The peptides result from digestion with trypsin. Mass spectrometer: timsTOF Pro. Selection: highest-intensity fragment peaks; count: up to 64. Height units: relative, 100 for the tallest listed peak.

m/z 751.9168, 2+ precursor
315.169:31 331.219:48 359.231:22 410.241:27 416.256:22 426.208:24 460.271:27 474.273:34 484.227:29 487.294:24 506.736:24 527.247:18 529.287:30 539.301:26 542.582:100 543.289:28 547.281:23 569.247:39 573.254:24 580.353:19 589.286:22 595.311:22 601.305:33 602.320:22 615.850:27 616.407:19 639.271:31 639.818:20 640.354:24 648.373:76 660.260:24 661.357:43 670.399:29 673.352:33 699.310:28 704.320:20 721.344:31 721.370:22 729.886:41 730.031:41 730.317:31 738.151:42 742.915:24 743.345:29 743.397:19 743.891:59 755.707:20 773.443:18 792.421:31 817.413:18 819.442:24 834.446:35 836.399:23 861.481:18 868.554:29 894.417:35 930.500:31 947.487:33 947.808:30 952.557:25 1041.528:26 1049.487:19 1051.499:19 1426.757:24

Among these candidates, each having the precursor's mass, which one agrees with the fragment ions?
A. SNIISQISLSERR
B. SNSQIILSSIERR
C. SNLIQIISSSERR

Candidate C: SNLIQIISSSERR. Matches (b and y ions) = 3 for A, 4 for B and 6 for C.

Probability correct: 99%
Peaks accounted for: 315.169 b_3+ | 331.219 y_2+ | 410.241 b_4-H2O+ | 460.271 y_3+ | 474.273 y_8++ | 529.287 y_4-H2O+ | 704.320 y_6-NH3+ | 721.370 y_6+ | 742.915 p-H2O++ | 743.397 p-NH3++ | 817.413 y_7-NH3+ | 834.446 y_7+ | 930.500 y_8-NH3+